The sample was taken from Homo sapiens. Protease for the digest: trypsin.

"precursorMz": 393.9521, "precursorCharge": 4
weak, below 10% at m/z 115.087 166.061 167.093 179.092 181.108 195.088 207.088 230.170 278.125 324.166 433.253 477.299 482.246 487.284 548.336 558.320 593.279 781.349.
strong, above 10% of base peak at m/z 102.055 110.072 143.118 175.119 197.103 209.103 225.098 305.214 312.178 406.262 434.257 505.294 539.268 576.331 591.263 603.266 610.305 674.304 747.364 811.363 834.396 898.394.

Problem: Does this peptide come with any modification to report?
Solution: Yes, modified as follows: a TMTpro tag on the N-terminus and oxidation on M10.

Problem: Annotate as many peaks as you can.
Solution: b1 (434.257), imm(H) (110.072), y6-CH4SO (610.305), b2 (505.294), int(SH) (225.098), y5-CH4SO (539.268), cleaved tag (305.214), y7-CH4SO (747.364), b3 (576.331), y1 (175.119), y6 (674.304), y7 (811.363), y8-CH4SO (834.396), y5 (603.266), a1 (406.262), imm(E) (102.055), y2 (312.178), int(HA) (209.103), y8 (898.394), int(SH-CO) (197.103), a2 (477.299), int(HA-CO) (181.108), int(SH-H2O) (207.088), a3 (548.336), int(VSH) (324.166), b2-H2O (487.284), y4-CH4SO (482.246), b3-H2O (558.320)

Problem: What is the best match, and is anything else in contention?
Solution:
- [+304.2071]-EAAVSHAGSM[+15.9949]HR (confident, 99%)

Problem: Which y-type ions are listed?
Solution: y1, y2, y5, y6, y7 and y8.

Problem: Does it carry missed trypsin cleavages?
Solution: There are none.

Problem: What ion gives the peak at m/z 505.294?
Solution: m/z 505.294 is due to b2, that is, the first 2 residues (EA), charge 1+.

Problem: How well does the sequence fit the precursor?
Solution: Calc. m/z 393.9523, error -0.4 ppm.